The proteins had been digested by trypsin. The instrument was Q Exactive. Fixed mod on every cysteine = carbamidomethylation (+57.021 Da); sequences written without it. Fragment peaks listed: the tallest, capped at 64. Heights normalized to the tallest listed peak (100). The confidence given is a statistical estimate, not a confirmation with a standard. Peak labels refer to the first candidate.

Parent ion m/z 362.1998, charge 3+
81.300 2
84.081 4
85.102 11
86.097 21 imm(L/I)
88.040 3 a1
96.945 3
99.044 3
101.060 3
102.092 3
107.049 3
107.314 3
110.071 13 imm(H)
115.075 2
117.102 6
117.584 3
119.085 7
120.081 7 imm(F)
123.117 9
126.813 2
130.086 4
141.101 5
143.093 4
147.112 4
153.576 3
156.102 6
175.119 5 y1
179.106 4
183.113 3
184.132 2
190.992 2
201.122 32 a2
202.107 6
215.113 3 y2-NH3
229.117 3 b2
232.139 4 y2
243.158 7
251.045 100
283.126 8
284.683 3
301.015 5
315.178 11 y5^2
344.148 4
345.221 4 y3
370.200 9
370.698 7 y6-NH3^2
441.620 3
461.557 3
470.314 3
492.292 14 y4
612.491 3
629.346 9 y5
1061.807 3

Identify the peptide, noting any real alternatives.
DIVQHFLGR
Certainty: very strong